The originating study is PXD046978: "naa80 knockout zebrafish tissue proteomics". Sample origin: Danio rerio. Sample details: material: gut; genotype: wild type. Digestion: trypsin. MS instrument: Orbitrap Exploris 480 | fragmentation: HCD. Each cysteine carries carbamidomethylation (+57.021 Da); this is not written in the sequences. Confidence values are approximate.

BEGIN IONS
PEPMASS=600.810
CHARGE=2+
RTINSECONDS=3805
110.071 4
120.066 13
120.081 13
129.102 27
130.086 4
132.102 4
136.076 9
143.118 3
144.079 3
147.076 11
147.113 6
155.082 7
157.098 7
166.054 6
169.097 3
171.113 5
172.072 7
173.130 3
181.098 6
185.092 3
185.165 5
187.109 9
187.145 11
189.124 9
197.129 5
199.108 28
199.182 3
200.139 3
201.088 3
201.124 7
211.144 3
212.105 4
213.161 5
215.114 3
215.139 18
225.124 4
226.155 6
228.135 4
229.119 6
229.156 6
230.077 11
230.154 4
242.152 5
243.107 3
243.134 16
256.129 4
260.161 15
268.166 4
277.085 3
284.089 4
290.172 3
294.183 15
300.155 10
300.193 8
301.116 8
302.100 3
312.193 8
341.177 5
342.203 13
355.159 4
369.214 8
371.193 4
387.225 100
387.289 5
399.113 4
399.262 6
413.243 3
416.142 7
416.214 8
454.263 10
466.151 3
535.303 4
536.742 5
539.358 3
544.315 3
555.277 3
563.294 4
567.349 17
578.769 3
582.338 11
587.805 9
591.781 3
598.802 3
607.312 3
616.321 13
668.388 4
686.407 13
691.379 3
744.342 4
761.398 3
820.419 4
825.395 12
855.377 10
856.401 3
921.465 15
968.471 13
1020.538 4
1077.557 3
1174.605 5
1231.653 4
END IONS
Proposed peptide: NGEDVPKDILT
P(correct): 85%
Mods: none
Elemental formula: C51H85N13O20
Calculated monoisotopic mass: 1199.6034 Da
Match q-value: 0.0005
Cleavage: one end was not made by the enzyme
Stretches of unproven order: N1-G2, P6-D8
Assigned peaks: 120.066 [y1] | 144.079 [a2] | 172.072 [b2] | 215.139 [y2-H2O] | 284.089 [b3-NH3] | 301.116 [b3] | 399.113 [b4-NH3] | 416.142 [b4] | 686.407 [y6] | 855.377 [b8] | 968.471 [b9]